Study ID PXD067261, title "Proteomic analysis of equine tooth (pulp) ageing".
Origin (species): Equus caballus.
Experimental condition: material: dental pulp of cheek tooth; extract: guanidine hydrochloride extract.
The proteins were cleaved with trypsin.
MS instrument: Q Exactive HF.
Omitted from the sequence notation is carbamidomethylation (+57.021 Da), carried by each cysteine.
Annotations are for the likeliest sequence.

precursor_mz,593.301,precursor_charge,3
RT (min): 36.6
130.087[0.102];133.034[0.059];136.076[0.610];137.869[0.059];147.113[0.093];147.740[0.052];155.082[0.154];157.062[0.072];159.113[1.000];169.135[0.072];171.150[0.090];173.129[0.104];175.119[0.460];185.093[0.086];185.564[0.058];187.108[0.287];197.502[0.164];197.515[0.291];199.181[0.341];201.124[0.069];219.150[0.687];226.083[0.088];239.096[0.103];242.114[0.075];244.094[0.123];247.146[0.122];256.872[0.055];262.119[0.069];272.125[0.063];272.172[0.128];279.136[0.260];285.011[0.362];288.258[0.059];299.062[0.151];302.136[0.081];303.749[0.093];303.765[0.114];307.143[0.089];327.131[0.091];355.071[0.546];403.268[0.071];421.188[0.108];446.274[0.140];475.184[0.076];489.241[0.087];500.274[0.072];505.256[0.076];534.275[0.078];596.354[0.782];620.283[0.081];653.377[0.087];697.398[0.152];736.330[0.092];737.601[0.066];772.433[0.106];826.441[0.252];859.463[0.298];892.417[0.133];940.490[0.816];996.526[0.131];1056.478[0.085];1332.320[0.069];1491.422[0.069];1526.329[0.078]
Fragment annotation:
| m/z | ion |
|---|---|
| 175.119 | y1 |
| 489.241 | y4 |
| 772.433 | y7 |
| 859.463 | y8 |
| 996.526 | y9 |
| 187.108 | b2 |
| 302.136 | b3 |
| 697.398 | y6-H2O |
| 159.113 | a2 |
| 242.114 | internal PGS |
Candidates, best first:
#1 SVDPGSPAAHSGLLAQDR	probable, 90%
Monoisotopic mass: 1776.8755 Da | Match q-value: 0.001 | Source protein: NHERF family PDZ scaffold protein 2 (NHERF2, A0A9L0TIZ2) | Protein positions: 178-195 | Neutral mass: 1776.881 Da | Order not fixed by the main ion series: S1-V2, P4-A9, G12-L14, A15-D17